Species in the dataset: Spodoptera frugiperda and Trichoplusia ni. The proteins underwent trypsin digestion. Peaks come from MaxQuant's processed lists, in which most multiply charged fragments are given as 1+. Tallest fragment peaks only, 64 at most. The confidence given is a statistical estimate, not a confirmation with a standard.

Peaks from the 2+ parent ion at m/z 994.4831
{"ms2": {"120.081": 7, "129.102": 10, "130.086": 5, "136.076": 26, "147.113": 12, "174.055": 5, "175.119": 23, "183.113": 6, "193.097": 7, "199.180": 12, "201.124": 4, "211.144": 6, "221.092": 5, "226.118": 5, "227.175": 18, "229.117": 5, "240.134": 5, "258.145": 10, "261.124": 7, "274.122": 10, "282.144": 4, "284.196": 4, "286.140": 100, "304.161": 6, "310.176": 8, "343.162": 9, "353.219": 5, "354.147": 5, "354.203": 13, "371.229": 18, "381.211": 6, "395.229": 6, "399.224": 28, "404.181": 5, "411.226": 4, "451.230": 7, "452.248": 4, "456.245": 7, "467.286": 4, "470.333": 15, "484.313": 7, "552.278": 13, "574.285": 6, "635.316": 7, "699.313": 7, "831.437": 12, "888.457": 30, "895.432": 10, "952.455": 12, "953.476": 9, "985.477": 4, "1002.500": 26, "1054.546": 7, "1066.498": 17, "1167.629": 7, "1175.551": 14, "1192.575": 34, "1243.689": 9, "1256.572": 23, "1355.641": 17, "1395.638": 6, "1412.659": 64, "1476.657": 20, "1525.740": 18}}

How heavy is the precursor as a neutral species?
1986.952 Da, from (m/z − 1.00728) × 2.

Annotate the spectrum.
175.12: y1 +R; 304.16: y2 +E; 451.23: y3 +F; 552.28: y4 +T; 699.31: y5 +M[Oxidation]; 895.43: y7 +PV; 952.46: y8 +G; 1066.50: y9 +N; 1256.57: y10 +W[Trp->Kynurenin]; 1476.66: y12 +GY; 286.14: b3 +GDL; 399.22: b4 +L; 635.32: y5-64; 831.44: y7-64; 888.46: y8-64; 1002.50: y9-64; 1192.58: y10-64; 1355.64: y11-64; 1412.66: y12-64; 1525.74: y13-64; 381.21: b4-18; 258.15: a3; 371.23: a4; 985.48: p-18^2; 284.20: int. LLG; 120.08: immonium F; 136.08: immonium Y

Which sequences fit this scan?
{"GDLLLGYW[Trp->Kynurenin]NGPVM[Oxidation]TFER": "probable"}

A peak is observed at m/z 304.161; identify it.
The peak at m/z 304.161 is y2: the last 2 residues (ER), charge 1+.

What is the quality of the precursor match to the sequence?
Calculation gives m/z 994.4828, hence an error of +0.4 ppm.